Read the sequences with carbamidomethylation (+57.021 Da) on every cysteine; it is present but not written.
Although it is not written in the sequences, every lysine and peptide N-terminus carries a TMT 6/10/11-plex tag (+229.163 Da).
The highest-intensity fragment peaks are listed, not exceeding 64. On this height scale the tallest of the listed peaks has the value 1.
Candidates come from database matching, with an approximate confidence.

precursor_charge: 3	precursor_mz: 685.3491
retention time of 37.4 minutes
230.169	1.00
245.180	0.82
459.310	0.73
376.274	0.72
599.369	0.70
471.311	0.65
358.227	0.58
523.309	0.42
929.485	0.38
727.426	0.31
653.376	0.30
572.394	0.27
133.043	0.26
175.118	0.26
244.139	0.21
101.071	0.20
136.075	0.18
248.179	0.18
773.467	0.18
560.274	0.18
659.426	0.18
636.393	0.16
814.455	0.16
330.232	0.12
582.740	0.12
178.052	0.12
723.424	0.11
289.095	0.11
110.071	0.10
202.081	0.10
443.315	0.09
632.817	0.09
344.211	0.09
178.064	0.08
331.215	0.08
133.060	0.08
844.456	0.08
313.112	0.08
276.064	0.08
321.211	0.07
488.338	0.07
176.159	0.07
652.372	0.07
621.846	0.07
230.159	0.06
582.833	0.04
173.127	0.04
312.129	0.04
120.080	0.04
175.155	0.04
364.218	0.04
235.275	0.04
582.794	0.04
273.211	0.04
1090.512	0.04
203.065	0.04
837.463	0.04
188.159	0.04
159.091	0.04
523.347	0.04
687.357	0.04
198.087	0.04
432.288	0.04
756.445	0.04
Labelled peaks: intact tag = 230.169; y2-64 = 459.310; y1 = 376.274; b3 = 599.369; b2 = 471.311; b1 = 358.227; y2 = 523.309; b6 = 929.485; b4 = 727.426; y3-64 = 572.394; imm(C(cam)) = 133.043; imm(Q) = 101.071; y5-64 = 773.467; y4-64 = 659.426; y3 = 636.393; b5 = 814.455; a1 = 330.232; y4 = 723.424; a2 = 443.315; y5 = 837.463
Suggested sequence: QLQQSDCQNSLM(ox)K
ID confidence: almost certain, 99%
Mods: oxidation on M12 | Formula: C78[13C]8H146N22[15N]2O29S2 | Intensity explained: 62% | Bonds covered: 11 of 12 | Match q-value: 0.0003 | Protein: Dedicator of cytokinesis protein 10 (Dock10, Q8BZN6) | Neutral mass: 2053.025 Da | Stretches of unproven order: C7-Q8

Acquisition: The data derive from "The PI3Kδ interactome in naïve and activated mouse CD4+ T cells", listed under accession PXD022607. Sampled organism(s): Mus musculus. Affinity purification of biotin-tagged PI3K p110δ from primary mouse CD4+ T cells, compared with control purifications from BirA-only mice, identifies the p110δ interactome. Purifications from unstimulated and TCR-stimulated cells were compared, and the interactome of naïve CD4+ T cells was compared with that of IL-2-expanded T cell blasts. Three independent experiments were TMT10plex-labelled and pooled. Sample details: material: CD4+ T cell blasts; extract: streptavidin affinity purification; mixed: p110δ-AviTag vs control pull-down, unstimulated vs TCR-stimulated. Digestion was done with trypsin. Instrument and fragmentation method: Q Exactive Plus, HCD.